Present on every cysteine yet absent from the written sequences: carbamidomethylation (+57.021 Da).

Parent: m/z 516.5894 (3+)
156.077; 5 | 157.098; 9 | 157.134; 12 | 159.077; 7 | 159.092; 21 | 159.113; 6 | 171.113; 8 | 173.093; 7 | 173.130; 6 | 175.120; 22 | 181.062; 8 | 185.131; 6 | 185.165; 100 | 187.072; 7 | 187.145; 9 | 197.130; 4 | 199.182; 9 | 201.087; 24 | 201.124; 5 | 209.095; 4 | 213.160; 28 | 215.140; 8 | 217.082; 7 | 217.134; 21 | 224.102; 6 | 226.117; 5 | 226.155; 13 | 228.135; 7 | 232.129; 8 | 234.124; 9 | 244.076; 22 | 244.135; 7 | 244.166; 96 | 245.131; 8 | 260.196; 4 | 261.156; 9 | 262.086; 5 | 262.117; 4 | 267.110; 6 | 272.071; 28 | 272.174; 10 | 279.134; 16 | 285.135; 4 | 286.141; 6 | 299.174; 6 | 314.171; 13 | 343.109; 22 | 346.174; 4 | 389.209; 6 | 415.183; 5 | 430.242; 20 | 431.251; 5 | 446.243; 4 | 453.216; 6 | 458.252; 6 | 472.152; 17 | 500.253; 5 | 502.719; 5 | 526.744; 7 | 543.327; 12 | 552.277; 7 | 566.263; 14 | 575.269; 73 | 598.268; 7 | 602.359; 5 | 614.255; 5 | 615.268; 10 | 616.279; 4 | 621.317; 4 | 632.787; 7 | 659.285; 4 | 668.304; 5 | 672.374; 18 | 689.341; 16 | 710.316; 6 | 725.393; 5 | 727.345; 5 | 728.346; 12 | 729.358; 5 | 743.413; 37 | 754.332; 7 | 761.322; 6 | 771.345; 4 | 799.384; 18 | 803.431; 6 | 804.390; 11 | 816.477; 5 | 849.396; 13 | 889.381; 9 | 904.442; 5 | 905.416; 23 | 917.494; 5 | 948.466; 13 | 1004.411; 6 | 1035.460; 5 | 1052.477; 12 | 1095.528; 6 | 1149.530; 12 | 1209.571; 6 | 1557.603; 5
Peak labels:
261.156 y2 +NK
389.209 y3 +Q
552.277 y4 +Y
689.341 y5 +H
905.416 y7 +TD
453.216 y7²⁺
1052.477 y8 +F
526.744 y8²⁺
1149.530 y9 +P
575.269 y9²⁺
632.787 y10²⁺ +D
668.304 y11²⁺ +A
213.160 b2 +LV
1035.460 y8-NH3
566.263 y9-H2O²⁺
659.285 y11-H2O²⁺
185.165 a2
286.141 int. VAD
346.174 int. PFT
761.322 int. PFTDHY
Proposed peptides: {"LVADPFTDHYQNK": "99%"}
Molecular formula: C70H102N18O22
Precursor error: +3.1 ppm
Matched intensity: 30%
Bond coverage: 9 of 12
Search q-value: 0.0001
Observed mass: 1546.746 Da
Another precursor seems to contribute: GVAINFVTNDDKEK (3+, m/z 517.27): b2 157.098, b3 228.135, y7 849.396, y8 948.466, y9 1095.528, y10 1209.571

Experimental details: Biotin labelling (50 µM); streptavidin bead enrichment; SP3 tryptic digestion; nanoLC on HSS-T3 C18 with a 40-min gradient; Orbitrap Exploris 480 positive-mode DDA Top10; label-free quantification in MaxQuant; three technical replicates. The sample: organism: Plasmodium falciparum; strain: NF54; extract: streptavidin pull-down of biotinylated proteins; method: nanoLC-MS/MS Orbitrap Exploris 480 DDA positive mode. enzyme=trypsin. Fragmentation | HCD.